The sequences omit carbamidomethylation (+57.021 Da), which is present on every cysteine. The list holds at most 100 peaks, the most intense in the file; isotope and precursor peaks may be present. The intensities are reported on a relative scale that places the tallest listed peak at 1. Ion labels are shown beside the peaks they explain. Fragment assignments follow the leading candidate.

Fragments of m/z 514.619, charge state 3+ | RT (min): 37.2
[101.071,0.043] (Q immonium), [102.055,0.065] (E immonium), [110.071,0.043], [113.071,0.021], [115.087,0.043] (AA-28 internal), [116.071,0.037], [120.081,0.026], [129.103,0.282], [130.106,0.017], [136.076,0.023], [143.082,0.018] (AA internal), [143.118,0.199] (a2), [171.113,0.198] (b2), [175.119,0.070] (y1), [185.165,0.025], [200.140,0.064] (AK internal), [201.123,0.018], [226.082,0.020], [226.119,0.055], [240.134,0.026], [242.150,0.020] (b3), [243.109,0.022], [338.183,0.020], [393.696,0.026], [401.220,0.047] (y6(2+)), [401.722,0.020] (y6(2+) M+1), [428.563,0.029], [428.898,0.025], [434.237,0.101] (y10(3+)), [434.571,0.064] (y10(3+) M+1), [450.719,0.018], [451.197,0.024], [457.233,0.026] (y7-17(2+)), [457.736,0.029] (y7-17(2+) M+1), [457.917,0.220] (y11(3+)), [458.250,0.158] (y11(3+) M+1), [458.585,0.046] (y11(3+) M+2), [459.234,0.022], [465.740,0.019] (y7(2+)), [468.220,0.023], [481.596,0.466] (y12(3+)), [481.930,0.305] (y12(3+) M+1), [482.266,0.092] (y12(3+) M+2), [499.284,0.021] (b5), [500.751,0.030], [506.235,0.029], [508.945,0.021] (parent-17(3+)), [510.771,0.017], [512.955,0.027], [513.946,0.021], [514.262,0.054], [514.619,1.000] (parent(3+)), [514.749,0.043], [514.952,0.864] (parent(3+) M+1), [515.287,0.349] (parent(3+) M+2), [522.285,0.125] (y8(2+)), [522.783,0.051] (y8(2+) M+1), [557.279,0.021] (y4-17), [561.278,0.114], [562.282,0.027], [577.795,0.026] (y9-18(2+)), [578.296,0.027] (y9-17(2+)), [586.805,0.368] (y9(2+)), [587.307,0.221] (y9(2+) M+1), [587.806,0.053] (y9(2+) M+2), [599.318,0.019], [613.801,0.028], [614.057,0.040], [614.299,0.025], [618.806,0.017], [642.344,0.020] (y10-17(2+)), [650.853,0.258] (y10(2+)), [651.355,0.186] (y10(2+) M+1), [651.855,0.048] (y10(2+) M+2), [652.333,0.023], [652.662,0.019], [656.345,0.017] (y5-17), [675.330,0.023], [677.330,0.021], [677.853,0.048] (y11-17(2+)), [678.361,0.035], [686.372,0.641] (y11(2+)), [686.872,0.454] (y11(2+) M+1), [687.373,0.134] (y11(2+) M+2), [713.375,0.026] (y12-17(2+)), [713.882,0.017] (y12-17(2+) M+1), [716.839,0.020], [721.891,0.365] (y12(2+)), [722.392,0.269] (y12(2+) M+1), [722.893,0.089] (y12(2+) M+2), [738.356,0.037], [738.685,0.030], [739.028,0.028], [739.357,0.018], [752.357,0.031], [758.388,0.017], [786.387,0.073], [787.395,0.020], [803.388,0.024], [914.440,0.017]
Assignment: VAAKELEQVNRER
Reliability: firm, 99%
PTMs: none
Theoretical neutral mass: 1540.8322 Da
Intensity explained: 82%
Bonds covered: 8 of 12
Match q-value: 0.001
Order not fixed by the main ion series: Q8-E12

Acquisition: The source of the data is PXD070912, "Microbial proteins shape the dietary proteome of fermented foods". Sample conditions: material: tempeh; extract: SDS lysate, S-Trap tryptic peptides. Digestion enzyme: trypsin. Spectra were recorded on Orbitrap Exploris 480 using HCD fragmentation.